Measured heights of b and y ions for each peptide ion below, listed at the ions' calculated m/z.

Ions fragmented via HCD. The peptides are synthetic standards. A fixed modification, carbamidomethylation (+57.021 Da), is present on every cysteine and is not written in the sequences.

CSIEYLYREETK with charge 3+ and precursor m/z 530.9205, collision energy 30
<pre>
147.113/26.0 <y1>
248.070/25.0 <b2>
248.160/37.0 <y2>
361.154/9.0 <b3>
377.203/2.0 <y3>
413.209/7.0 <y6++>
469.751/17.0 <y7++>
490.197/6.0 <b4>
506.246/2.0 <y4>
551.282/49.0 <y8++>
615.804/100.0 <y9++>
662.347/3.0 <y5>
672.346/89.0 <y10++>
715.862/62.0 <y11++>
825.410/15.0 <y6>
938.494/14.0 <y7>
1101.557/13.0 <y8>
1230.600/8.0 <y9>
</pre>

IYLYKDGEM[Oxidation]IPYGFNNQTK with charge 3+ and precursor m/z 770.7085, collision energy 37
<pre>
147.113/8.0 <y1>
248.160/14.0 <y2>
277.155/100.0 <b2>
376.219/6.0 <y3>
390.239/26.0 <b3>
486.233/2.0 <y8++>
490.262/22.0 <y4>
534.759/10.0 <y9++>
553.302/2.0 <b4>
565.265/1.0 <b9++>
604.305/21.0 <y5>
681.397/1.0 <b5>
751.373/14.0 <y6>
796.424/6.0 <b6>
808.395/64.0 <y7>
971.458/40.0 <y8>
982.488/13.0 <b8>
1068.511/77.0 <y9>
1129.523/7.0 <b9>
1181.595/3.0 <y10>
1242.608/3.0 <b10>
</pre>

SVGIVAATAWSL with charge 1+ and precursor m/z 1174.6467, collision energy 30
<pre>
244.129/72.0 <b3>
357.213/98.7 <b4>
405.213/48.0 <y3>
456.282/50.7 <b5>
527.319/100.0 <b6>
598.356/64.0 <b7>
699.404/60.0 <b8>
770.441/46.7 <b9>
</pre>

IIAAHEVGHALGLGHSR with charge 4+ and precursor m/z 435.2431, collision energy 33
<pre>
175.119/23.0 <y1>
200.109/6.0 <y3++>
227.175/12.0 <b2>
228.619/5.0 <y4++>
262.151/12.0 <y2>
298.213/2.0 <b3>
313.672/3.0 <y6++>
370.214/7.0 <y7++>
399.210/13.0 <y3>
405.733/5.0 <y8++>
456.231/45.0 <y4>
457.241/26.0 <y13+++>
474.262/9.0 <y9++>
480.920/6.0 <y14+++>
500.272/2.0 <b10++>
502.773/12.0 <y10++>
504.599/14.0 <y15+++>
542.294/5.0 <y16+++>
552.307/8.0 <y11++>
569.315/18.0 <y5>
616.828/13.0 <y12++>
626.337/100.0 <y6>
685.358/10.0 <y13++>
720.876/5.0 <y14++>
739.421/53.0 <y7>
756.395/7.0 <y15++>
810.458/37.0 <y8>
947.517/2.0 <y9>
1004.538/6.0 <y10>
1103.607/2.0 <y11>
</pre>

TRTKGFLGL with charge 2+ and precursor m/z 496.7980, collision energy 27
<pre>
132.102/17.0 <y1>
189.123/44.0 <y2>
258.156/7.0 <b2>
302.207/19.0 <y3>
346.198/13.0 <b6++>
359.204/2.0 <b3>
402.740/100.0 <b7++>
431.251/28.0 <b8++>
446.274/4.0 <y8++>
449.276/2.0 <y4>
487.299/25.0 <b4>
544.320/19.0 <b5>
691.389/57.0 <b6>
735.440/8.0 <y7>
804.473/42.0 <b7>
861.494/16.0 <b8>
</pre>